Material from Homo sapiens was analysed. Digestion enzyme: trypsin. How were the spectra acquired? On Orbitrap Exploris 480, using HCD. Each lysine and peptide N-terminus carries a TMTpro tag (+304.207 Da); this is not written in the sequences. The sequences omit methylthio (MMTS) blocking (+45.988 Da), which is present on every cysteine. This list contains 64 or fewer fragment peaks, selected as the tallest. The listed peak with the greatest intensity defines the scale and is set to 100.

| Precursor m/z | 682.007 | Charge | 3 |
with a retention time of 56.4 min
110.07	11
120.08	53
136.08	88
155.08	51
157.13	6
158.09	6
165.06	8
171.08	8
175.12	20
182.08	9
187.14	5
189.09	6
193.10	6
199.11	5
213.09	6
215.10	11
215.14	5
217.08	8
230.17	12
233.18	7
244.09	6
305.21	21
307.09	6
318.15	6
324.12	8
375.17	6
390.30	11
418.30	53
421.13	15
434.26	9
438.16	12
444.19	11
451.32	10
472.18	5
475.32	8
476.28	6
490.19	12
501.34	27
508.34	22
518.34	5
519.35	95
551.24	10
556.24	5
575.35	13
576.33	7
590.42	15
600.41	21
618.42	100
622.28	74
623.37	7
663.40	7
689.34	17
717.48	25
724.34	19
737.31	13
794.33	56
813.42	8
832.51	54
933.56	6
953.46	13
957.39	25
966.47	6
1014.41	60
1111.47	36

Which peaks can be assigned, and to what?
175.12 = y1 +R; 324.12 = y2 +C; 438.16 = y3 +N; 551.24 = y4 +I; 622.28 = y5 +A; 737.31 = y6 +D; 794.33 = y7 +G; 957.39 = y8 +Y; 1014.41 = y9 +G; 1111.47 = y10 +P; 556.24 = y10^2; 418.30 = b1 +L; 519.35 = b2 +T; 618.42 = b3 +V; 717.48 = b4 +V; 832.51 = b5 +D; 933.56 = b6 +T; 158.09 = y1-17; 307.09 = y2-17; 421.13 = y3-17; 501.34 = b2-18; 600.41 = b3-18; 390.30 = a1; 590.42 = a3; 155.08 = internal PG; 189.09 = internal DT-28; 199.11 = internal TP; 215.10 = internal VD; 217.08 = internal DT; 244.09 = internal GDA; 318.15 = internal PGY; 375.17 = internal PGYG; 490.19 = internal PGYGD; 136.08 = immonium Y; 305.21 = tag ion

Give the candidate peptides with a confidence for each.
LTVVDTPGYGDAINCR
Conf.: very high, 99%

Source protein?
Septin-2 (SEPTIN2, Q15019), residues 97 to 112.

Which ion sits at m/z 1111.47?
The identity of the m/z 1111.47 peak is y10: the last 10 residues (PGYGDAINCR), charge 1+.